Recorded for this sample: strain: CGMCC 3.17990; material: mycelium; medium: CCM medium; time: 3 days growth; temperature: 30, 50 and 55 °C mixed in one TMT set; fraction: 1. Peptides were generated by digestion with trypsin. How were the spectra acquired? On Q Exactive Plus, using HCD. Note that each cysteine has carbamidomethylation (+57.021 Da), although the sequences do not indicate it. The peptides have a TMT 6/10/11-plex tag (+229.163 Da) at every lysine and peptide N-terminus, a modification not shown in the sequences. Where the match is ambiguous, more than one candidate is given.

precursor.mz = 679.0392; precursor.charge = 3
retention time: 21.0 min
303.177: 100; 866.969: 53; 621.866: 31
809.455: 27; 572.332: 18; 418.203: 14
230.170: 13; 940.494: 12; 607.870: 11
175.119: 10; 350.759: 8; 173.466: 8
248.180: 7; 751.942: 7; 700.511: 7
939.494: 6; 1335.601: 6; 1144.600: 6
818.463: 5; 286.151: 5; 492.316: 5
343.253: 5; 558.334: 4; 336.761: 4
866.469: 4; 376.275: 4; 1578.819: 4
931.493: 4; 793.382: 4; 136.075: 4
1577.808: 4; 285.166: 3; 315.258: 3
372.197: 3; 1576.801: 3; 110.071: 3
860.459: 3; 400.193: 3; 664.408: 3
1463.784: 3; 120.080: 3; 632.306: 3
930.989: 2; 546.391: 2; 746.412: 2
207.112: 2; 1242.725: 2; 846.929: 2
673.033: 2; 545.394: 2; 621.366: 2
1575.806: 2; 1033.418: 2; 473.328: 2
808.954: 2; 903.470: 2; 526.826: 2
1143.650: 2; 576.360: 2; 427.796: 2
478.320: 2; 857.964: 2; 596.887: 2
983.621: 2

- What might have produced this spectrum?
  - LKPGECVIFDN(deam)QR | 0.99

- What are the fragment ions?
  {"303.177": "y2+", "866.969": "b11++", "621.866": "b7++", "809.455": "b10++", "572.332": "b6++", "418.203": "y3+", "230.170": "tag ion", "175.119": "y1+", "350.759": "b2++", "751.942": "b9++", "700.511": "b2+", "1335.601": "y11+", "286.151": "y2-NH3+", "492.316": "b5++", "343.253": "b1+", "793.382": "y6+", "285.166": "y2-H2O+", "315.258": "a1+", "400.193": "y3-H2O+", "120.080": "imm(F)", "1242.725": "b7+", "846.929": "y12++", "673.033": "p-H2O+++", "1143.650": "b6+", "427.796": "b4++", "857.964": "b11-H2O++", "983.621": "b5+"}